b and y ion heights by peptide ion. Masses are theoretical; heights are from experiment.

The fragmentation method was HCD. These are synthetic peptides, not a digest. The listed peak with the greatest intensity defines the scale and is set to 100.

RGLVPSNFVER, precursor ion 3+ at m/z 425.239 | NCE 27
164.111	1	b(3)++
175.119	10	y(1)
202.119	1	y(3)++
213.645	1	b(4)++
214.130	1	b(2)
262.171	2	b(5)++
275.653	3	y(4)++
304.162	20	y(2)
305.687	1	b(6)++
327.214	32	b(3)
332.674	1	y(5)++
362.709	1	b(7)++
376.190	1	y(6)++
403.230	37	y(3)
424.717	16	y(7)++
426.282	100	b(4)
436.243	2	b(8)++
523.335	1	b(5)
530.793	1	y(9)++
550.298	26	y(4)
610.367	8	b(6)
664.341	19	y(5)
724.410	18	b(7)
751.373	15	y(6)
848.426	5	y(7)
871.478	2	b(8)

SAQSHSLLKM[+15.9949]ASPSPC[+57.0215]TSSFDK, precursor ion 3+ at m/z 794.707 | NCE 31
147.113	28	y(1)
159.076	7	b(2)
262.140	13	y(2)
409.208	9	y(3)
471.205	23	y(8)++
550.282	18	b(10)++
563.248	28	y(10)++
585.800	14	b(11)++
598.258	18	b(6)
629.316	26	b(12)++
711.342	22	b(7)
721.359	10	b(14)++
779.847	11	y(14)++
824.426	47	b(8)
936.448	10	y(17)++
941.403	58	y(8)
952.521	18	b(9)
1028.435	19	y(9)
1125.488	100	y(10)
1212.520	23	y(11)
1257.626	8	b(12)
1283.557	25	y(12)

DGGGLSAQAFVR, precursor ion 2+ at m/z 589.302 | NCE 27
173.056	4	b(2)
175.119	7	y(1)
230.077	5	b(3)
274.187	5	y(2)
287.099	32	b(4)
389.714	1	y(7)++
400.183	12	b(5)
421.256	8	y(3)
446.256	2	y(8)++
474.767	1	y(9)++
487.215	4	b(6)
492.293	13	y(4)
503.277	1	y(10)++
531.788	1	y(11)++
558.252	1	b(7)
620.352	21	y(5)
686.310	1	b(8)
691.389	32	y(6)
757.348	1	b(9)
778.421	100	y(7)
891.505	10	y(8)
904.416	1	b(10)
948.526	6	y(9)
1003.484	1	b(11)
1005.548	3	y(10)

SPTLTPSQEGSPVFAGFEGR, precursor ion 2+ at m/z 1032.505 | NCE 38
175.119	39	y(1)
185.092	46	b(2)
232.140	39	y(2)
286.140	63	b(3)
361.183	8	y(3)
399.224	20	b(4)
500.271	15	b(5)
508.251	7	y(4)
565.273	33	y(5)
636.310	41	y(6)
783.378	35	y(7)
979.500	69	y(9)
1123.553	61	y(11)
1252.596	29	y(12)
1467.686	19	y(14)
1564.739	100	y(15)
1665.787	20	y(16)

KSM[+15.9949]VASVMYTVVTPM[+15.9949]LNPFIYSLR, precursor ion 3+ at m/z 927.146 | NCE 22
375.235	6	y(3)
507.243	4	b(9)++
533.275	5	b(5)
538.298	17	y(4)
557.767	12	b(10)++
607.301	22	b(11)++
656.836	29	b(12)++
683.863	100	y(11)++
707.359	46	b(13)++
719.376	5	b(7)
734.387	42	y(12)++
783.921	5	y(13)++
829.404	6	b(15)++
850.416	7	b(8)
895.504	26	y(7)
1009.547	11	y(8)
1013.479	8	b(9)
1114.527	9	b(10)
1213.596	15	b(11)
1269.666	6	y(10)
1312.664	14	b(12)
1366.719	79	y(11)
1413.712	30	b(13)
1467.766	22	y(12)
1566.835	10	y(13)

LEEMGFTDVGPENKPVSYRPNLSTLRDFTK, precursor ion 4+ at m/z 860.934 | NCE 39
147.113	6	y(1)
243.134	100	b(2)
248.160	4	y(2)
323.178	2	y(8)+++
372.177	38	b(3)
395.229	4	y(3)
503.217	1	b(4)
510.256	5	y(4)
666.357	2	y(5)
724.404	2	y(12)++
788.089	2	y(20)+++
805.936	4	y(13)++
807.096	6	y(21)+++
840.119	3	y(22)+++
849.452	7	y(14)++
880.489	3	y(7)
898.986	4	y(15)++
912.143	2	y(24)+++
947.513	75	y(16)++
967.521	5	y(8)
1011.560	10	y(17)++
1068.582	13	y(18)++
1133.103	2	y(19)++
1181.629	17	y(20)++
1210.140	38	y(21)++
1259.674	8	y(22)++
1291.700	10	y(11)
1317.188	5	y(23)++
1367.712	4	y(24)++

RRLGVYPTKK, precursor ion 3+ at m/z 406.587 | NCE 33
147.113	77	y(1)
157.108	4	b(2)++
242.161	5	b(4)++
275.208	12	y(2)
291.695	11	b(5)++
373.227	74	b(6)++
421.753	34	b(7)++
472.277	29	b(8)++
473.308	13	y(4)
483.315	5	b(4)
536.325	100	b(9)++
582.383	6	b(5)
745.447	14	b(6)

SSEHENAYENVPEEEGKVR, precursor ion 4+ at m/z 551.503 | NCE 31
175.071	1	b(2)
175.119	4	y(1)
230.156	1	y(4)++
274.187	2	y(2)
315.166	5	y(8)+++
342.633	1	b(6)++
359.198	1	y(6)++
378.151	2	b(7)++
402.282	1	y(3)
423.719	3	y(7)++
441.173	2	b(4)
459.304	6	y(4)
459.683	1	b(8)++
472.246	100	y(8)++
483.572	1	y(12)+++
521.780	8	y(9)++
524.204	2	b(9)++
570.215	3	b(5)
578.801	6	y(10)++
581.226	3	b(10)++
588.346	6	y(5)
630.760	2	b(11)++
643.323	7	y(11)++
684.258	10	b(6)
717.389	15	y(6)
724.854	2	y(12)++
755.295	32	b(7)
846.432	11	y(7)
918.359	7	b(8)
943.484	35	y(8)
1042.553	1	y(9)
1047.401	4	b(9)
1161.444	5	b(10)

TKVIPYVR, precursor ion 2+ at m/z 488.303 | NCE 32
175.119	9	y(1)
230.150	32	b(2)
267.655	1	y(4)++
270.181	1	b(5)++
274.187	1	y(2)
329.218	22	b(3)
437.251	1	y(3)
437.779	6	y(7)++
442.302	9	b(4)
534.303	70	y(4)
647.388	52	y(5)
746.456	100	y(6)
874.551	1	y(7)

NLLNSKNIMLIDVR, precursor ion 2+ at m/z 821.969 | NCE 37
175.119	17	y(1)
228.134	35	b(2)
274.187	100	y(2)
341.218	13	b(3)
389.214	5	y(3)
455.261	2	b(4)
502.298	3	y(4)
542.293	2	b(5)
615.382	6	y(5)
670.388	2	b(6)
708.406	2	y(12)++
746.423	16	y(6)
784.431	2	b(7)
859.507	10	y(7)
973.550	21	y(8)
1101.645	9	y(9)
1188.677	11	y(10)
1302.720	17	y(11)
1415.804	5	y(12)

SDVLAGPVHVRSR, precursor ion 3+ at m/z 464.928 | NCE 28
175.119	1	y(1)
203.066	10	b(2)
262.151	1	y(2)
302.135	19	b(3)
327.693	1	y(5)++
377.228	1	y(6)++
415.219	3	b(4)
418.252	1	y(3)
425.754	7	y(7)++
454.265	45	y(8)++
486.256	2	b(5)
489.783	100	y(9)++
517.320	1	y(4)
546.325	83	y(10)++
595.859	24	y(11)++
653.373	3	y(12)++
654.379	1	y(5)

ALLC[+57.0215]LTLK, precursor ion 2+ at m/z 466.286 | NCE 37
147.113	51	y(1)
185.128	71	b(2)
260.197	47	y(2)
298.213	2	b(3)
361.245	65	y(3)
374.225	2	y(6)++
474.329	43	y(4)
634.359	100	y(5)
747.443	93	y(6)
860.527	6	y(7)